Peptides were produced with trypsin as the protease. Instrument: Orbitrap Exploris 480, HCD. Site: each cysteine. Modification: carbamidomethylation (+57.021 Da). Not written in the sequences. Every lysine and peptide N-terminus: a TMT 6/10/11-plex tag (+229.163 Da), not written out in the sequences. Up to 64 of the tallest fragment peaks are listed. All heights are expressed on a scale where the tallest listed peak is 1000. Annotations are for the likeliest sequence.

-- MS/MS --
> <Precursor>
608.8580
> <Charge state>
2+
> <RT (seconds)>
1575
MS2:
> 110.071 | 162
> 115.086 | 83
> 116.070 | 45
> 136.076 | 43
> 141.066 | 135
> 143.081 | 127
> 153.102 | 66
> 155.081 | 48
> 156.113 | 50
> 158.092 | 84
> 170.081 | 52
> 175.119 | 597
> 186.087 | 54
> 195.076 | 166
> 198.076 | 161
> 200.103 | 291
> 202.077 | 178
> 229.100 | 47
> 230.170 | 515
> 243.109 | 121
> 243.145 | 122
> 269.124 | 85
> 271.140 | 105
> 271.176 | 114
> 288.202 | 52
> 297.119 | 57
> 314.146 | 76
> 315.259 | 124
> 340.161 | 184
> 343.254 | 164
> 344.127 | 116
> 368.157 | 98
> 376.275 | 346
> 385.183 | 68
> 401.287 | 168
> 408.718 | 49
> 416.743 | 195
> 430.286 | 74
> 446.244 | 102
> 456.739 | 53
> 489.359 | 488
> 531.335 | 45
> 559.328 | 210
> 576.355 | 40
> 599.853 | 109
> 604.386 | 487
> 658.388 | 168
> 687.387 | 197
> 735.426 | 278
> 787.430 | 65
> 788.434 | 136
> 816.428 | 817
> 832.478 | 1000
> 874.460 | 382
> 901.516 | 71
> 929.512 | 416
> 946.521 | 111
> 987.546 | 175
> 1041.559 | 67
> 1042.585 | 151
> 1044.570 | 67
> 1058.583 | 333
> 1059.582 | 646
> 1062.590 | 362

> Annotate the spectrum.
175.119 y1, 288.202 y2, 401.287 y3, 658.388 y5, 787.430 y6, 874.460 y7, 343.254 b1, 430.286 b2, 559.328 b3, 687.387 b4, 816.428 b5, 929.512 b6, 158.092 y1-NH3, 271.176 y2-NH3, 315.259 a1, 531.335 a3, 788.434 a5, 901.516 a6, 599.853 prec-H2O 2+, 230.170 whole tag

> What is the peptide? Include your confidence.
1. LSEQEIIR 99%

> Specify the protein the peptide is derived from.
Lysine--tRNA ligase (lysS, A0AAD0YZA9, Chryseobacterium indologenes), residues 3 to 10 (not unique: other genes encoding it, 1).

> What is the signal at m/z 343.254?
That peak, m/z 343.254, is b1: the first residue (L), charge 1+.

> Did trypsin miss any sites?
Count: 0.